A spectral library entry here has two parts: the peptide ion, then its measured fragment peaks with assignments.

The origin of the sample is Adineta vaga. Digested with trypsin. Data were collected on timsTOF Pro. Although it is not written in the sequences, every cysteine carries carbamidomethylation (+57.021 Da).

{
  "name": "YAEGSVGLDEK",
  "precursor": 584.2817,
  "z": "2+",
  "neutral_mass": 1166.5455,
  "mass": [804.411,933.453,561.286,1004.487,707.336,660.357,747.387,391.184,820.423,235.109,606.292,915.442,720.372,485.762,320.126,690.309,534.293,937.497,485.264,278.155,802.420,486.256,498.243,348.120,575.293,729.337,258.144,543.281,430.196,658.306,968.465,754.421,207.111,347.135,525.269,412.183,532.236,690.331,575.774,803.397,719.365,303.129,261.087,334.188,542.260,508.208,574.821,276.157,504.272,518.225,355.172,966.457,786.401,571.259,540.758,485.233,445.268,385.205,245.078,389.141,472.195,822.423,369.224,925.416,564.318,576.287,577.325,497.226,614.290,907.456,694.408,913.449,457.193,630.312,672.304,524.332,544.265,1038.488,421.171,545.222,640.301,832.449,517.279,535.252,519.776,1012.563,563.291,721.357,648.332,933.411,934.415,389.194,664.306,319.139,628.299,517.245,633.312,531.751,361.168,533.808],
  "abundance": [999,923,742,631,598,278,261,256,233,224,221,199,168,150,143,135,128,110,104,102,99,97,95,88,86,85,84,84,80,79,79,77,74,72,72,71,63,63,62,61,60,60,59,59,58,57,57,56,56,56,55,54,54,53,53,52,51,51,51,51,51,51,50,50,50,49,49,49,49,48,48,48,47,47,46,46,46,46,45,45,45,44,44,44,44,44,42,42,41,41,41,41,41,41,41,40,40,40,40,39],
  "ion": ["y8","y9","y5","y10","","y6","y7","y3","","b2","","y9-H2O","","","","","","","","","","y4-H2O","","","","","y2-H2O","y5-H2O","","","","","a2","","","","","","prec-NH3++","","","","","","","b5","","y2","y4","","","","y8-H2O","","","","","","int. DE","","","","","","","","","","","","","","","","","","y5-NH3","","b4","","","","","","","","","","","","","","b7","","","","","","",""]
}
Posterior probability: 0.99

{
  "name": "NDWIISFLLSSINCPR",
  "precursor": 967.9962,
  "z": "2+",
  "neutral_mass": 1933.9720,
  "mass": [833.389,529.241,1096.535,946.477,416.156,746.360,732.840,938.470,1095.532,1238.607,782.376,937.464,676.799,676.299,675.800,1294.663,831.905,781.872,858.417,1059.558,732.343,1167.569,1293.667,546.244,731.833,1039.515,1406.744,659.329,359.175,939.458,781.371,626.266,461.225,1038.513,642.327,475.289,675.294,388.162,246.089,1166.572,666.791,604.332,460.224,1351.581,1237.604,1350.581,712.339,618.295,580.256,405.257,863.395,1207.638,1105.504,432.204,724.331,625.302,989.513,751.409,816.383,617.262,512.214,745.324,1338.688,729.362,933.438,230.079,877.423,881.432,620.302,990.452,462.219,404.247,632.249,904.421,234.147,948.463,751.394,1206.622,484.220,973.398,614.327,1205.568,591.750,1337.688,511.233,1148.557,862.396,331.182,815.362,803.344,651.824,722.834,674.283,880.438,876.428,992.419,610.301,945.456,1038.487,829.433],
  "abundance": [999,864,816,779,662,634,516,509,501,465,444,429,427,407,402,400,393,371,357,352,340,294,280,278,259,258,254,243,241,233,232,231,230,224,220,211,210,203,199,196,189,181,174,168,165,163,159,157,155,154,154,146,144,139,137,135,135,134,132,130,128,127,125,124,116,111,111,111,109,109,108,107,107,106,102,101,99,98,97,94,92,92,92,92,90,90,90,88,88,88,86,86,85,85,85,83,82,82,82,81],
  "ion": ["y7","b4","","y8","b3","y6","","","","","","","","","","y11 isotope","","","b7-H2O","y9","","","y11","y4","","","y12","y5","","","","","","","b5","","","a3","","","","","","","","","b6-NH3","","","","","","","y3","","b5-NH3","b8","y13-H2O++","y7-NH3","","b4-NH3","","","b6","","b2","","","","","","","","","","","","y10","","","a5","","","","b4-H2O","","","","","","","","","","b7","","","","",""]
}
Posterior probability: 0.99

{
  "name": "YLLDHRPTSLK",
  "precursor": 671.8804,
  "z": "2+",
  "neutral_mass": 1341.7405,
  "mass": [663.369,838.489,1066.598,662.875,953.515,533.805,545.331,590.346,249.158,798.429,419.752,277.155,598.825,701.438,420.249,642.321,584.826,505.266,710.400,673.835,1135.600,614.327,820.478,590.324,477.261,1083.556,655.330,591.858,692.384,589.336,607.831,920.492,593.845,395.706,260.197,542.284,703.432,479.257,821.466,543.786,589.821,1049.587,526.802,641.274,522.284,1067.644,663.837,935.499,879.469,339.692,807.414,1048.571,655.359,561.287,516.296,595.831,358.159,703.451,1058.567,503.296,569.337,510.768,366.216,590.858,616.751,665.279,568.331,825.430,1051.594,650.872,1136.624,486.741,756.374,594.762,527.280,660.362,562.708,789.404,227.139,392.256,491.736,571.555,654.338,658.779,938.514,250.165,446.729,642.345,897.492,936.454,526.292,600.306,663.823,594.271,757.404,524.797,1100.530,562.813,685.393,210.088],
  "abundance": [999,828,774,625,565,461,451,388,329,311,276,268,225,214,188,186,184,151,133,123,119,113,113,112,105,105,91,90,88,88,86,84,83,82,81,77,75,71,71,70,70,69,67,66,63,63,63,63,62,62,62,62,61,60,58,58,57,56,56,56,55,54,53,53,53,53,53,52,52,51,51,51,51,50,49,49,49,49,48,48,48,48,48,48,48,47,47,47,47,47,46,46,46,46,46,46,46,45,45,44],
  "ion": ["prec-NH3++","y7","y9","prec-H2O++","y8","y9++","y5","y10++","a2","b6","y7++","b2","b10++","y6","","b5","","b4","","","","a5","y7-H2O","","y8++","b9","","","","","","","","","y2","b9++","","","y7-NH3","","b10-H2O++","y9-NH3","","","","","","y8-H2O","","","","","","","","","","","","","","","","","","","","","","","","","","","","","","","","","","","","","","","","","","","","","","","","y9-H2O++","","","",""]
}
Posterior probability: 0.99

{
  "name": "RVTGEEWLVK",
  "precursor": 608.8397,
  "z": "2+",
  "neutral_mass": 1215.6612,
  "mass": [672.332,858.409,971.494,943.497,1070.562,543.287,830.414,1042.569,600.330,842.441,644.336,735.404,545.344,429.708,977.502,246.180,486.254,599.835,841.383,741.349,579.315,531.314,655.300,1087.584,359.266,1088.541,982.495,814.444,415.712,954.468,863.462,600.801,974.497,813.392,627.313,357.210,561.294,654.330,859.386,414.247,716.329,729.362,674.385,846.435,357.228,407.208,411.166,718.315,601.273,730.352,585.629,416.220,956.480,814.413,599.781,690.355,675.328,858.441,301.174,926.480,228.174,272.175,790.423,337.110,953.482,545.239,360.231,707.555,587.262,501.217,844.417,613.292,472.757,655.947,712.087,943.461,536.275,585.279,822.462,605.816,691.348,925.483,715.029,797.413,972.523,542.301,602.232,842.413,476.218,560.282,1073.590,418.157,443.719,460.271,364.194,447.202,342.224,971.446,466.248,587.643],
  "abundance": [999,837,636,408,326,192,188,160,147,145,134,113,98,92,90,88,65,59,57,53,53,53,45,42,40,40,37,35,32,32,29,27,27,27,25,25,25,25,25,24,24,24,23,23,22,21,21,21,20,20,20,20,20,19,19,19,18,18,18,18,18,18,18,17,17,17,17,17,17,17,16,16,15,15,15,15,15,15,15,15,15,15,14,14,14,14,14,14,14,14,14,14,14,14,14,13,13,13,13,13],
  "ion": ["b6","b7","b8","y8-H2O","b9","b5","a7","y9-H2O","prec-NH3++","y7-H2O","a6","","y4","b7++","","y2","b8++","prec-H2O++","b7-NH3","","","","b6-NH3","","y3","","","","","b8-NH3","","","","","","","","b6-H2O","","b4","","","y5","","b3","","","","","","","","","","","","","","","","","","","","b8-H2O","","","","","","","","","","","","","","","","","","","","","","","","","","","","","","","","","","",""]
}
Posterior probability: 0.99

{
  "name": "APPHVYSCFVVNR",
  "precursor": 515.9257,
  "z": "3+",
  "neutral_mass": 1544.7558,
  "mass": [487.299,634.368,388.231,684.360,689.846,794.395,737.871,663.327,752.367,635.348,665.341,718.862,491.232,844.399,1143.569,981.446,738.865,669.839,595.298,881.431,914.402,389.229,459.241,414.185,334.188,604.813,640.815,1045.491,502.277,375.215,689.341,983.457,842.368,548.775,912.403,502.262,592.324,470.272,560.783,751.362,681.351,700.341,272.137,404.214,664.260,583.301,681.329,499.278,482.531,228.099,894.389,1044.497,403.206,210.088,988.434,223.136,407.689,982.466,235.120,400.690,454.704,629.272,865.402,377.185,411.183,606.316,689.861,716.318,452.173,572.299,333.676,386.198,469.251,533.287,415.212,362.687,392.231,628.807,479.242,654.348,841.297,327.682,659.769,1095.526,422.703,434.706,615.259,485.719,670.825,737.348,824.347,566.278,664.862,577.279,547.761,607.802,255.109,727.303,474.279,590.308],
  "abundance": [999,858,451,420,234,211,183,158,157,155,149,138,135,131,130,129,124,121,119,113,109,107,100,100,93,93,91,91,90,90,90,84,82,82,79,78,73,72,72,72,71,67,65,65,63,62,59,59,58,57,56,56,56,56,55,55,53,53,53,53,52,52,52,50,50,50,50,50,50,50,49,49,49,49,49,48,48,48,48,48,48,47,47,47,47,47,46,46,45,45,45,45,45,45,44,44,43,43,43,43],
  "ion": ["y4","y5","y3","","","y6","y12++","","b7","","b6","","","","y9","","","","","y7","","","","","int. PHV","","y10++","","b5","a4","y11++","","","","b8","","","y4-NH3","","","","","y2-NH3","","","","","","","","b8-H2O","y8","b4","","","","","","","","","","","","","","","","","","","","","","","","","","","","","","","","","","","","","","","","","","","","","","",""]
}
Posterior probability: 0.99